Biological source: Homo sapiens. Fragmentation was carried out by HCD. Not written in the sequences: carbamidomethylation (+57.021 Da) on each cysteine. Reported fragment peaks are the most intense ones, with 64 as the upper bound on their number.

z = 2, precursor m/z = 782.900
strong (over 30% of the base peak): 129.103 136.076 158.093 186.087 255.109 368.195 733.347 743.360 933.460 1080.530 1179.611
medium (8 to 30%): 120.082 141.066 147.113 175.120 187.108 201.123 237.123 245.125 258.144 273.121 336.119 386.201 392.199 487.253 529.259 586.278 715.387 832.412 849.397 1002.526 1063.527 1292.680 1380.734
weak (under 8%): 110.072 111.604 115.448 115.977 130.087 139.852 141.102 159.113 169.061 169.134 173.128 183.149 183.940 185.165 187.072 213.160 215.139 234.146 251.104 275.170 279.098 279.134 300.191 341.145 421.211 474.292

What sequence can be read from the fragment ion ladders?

The precursor m/z of 782.900 at charge 2+ translates to a neutral mass of 1563.785 Da.

Here is the y series, read from the C-terminus and starting from water plus a proton (19.018):
y1 147.113: +128.095 = K
y3 392.199: +245.086 = a gap that may be M + N (this step gives no order)
y4 529.259: +137.060 = H
y5 586.278: +57.019 = G
y6 733.347: +147.069 = F
y7 832.412: +99.065 = V
y8 933.460: +101.048 = T
y9 1080.530: +147.070 = F
y10 1179.611: +99.081 = V
y11 1292.680: +113.069 = L/I
Subtracting the last y ion from MH+: 272.11 = unidentified residues

b ladder, read from the N-terminal end, beginning with a proton (1.007):
b2 186.087: +185.080 = a gap that may be A + N, or G + Q (this step gives no order)
b3 273.121: +87.034 = S
b4 386.201: +113.080 = L/I

These singly charged ions give only part of the sequence: <gap 185.080>SLVFTVFGH<gap 245.086>K. Leu and Ile weigh the same, so both are written L.

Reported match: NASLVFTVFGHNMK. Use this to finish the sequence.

185.080 Da is NA, whose residues add up to 185.080.
245.086 Da is NM, whose residues add up to 245.083.
Peptide mass: 1563.787 Da (calculated).

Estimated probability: 99%
Fragment annotation: 1080.530 y9; 255.109 b3-H2O; 368.195 b4-H2O; 1179.611 y10; 733.347 y6; 186.087 b2; 158.093 a2; 933.460 y8; 129.103 y1-H2O; 201.123 internal-SL; 586.278 y5; 386.201 b4; 832.412 y7; 1292.680 y11; 147.113 y1; 529.259 y4; 273.121 b3; 120.082 Imm-F; 245.125 a3; 715.387 b7-H2O; 392.199 y3; 110.072 Imm-H; 173.128 internal-SL-CO; 213.160 internal-LV; 185.165 internal-LV-CO; 300.191 internal-SLV; 169.061 b2-NH3; 130.087 y1-NH3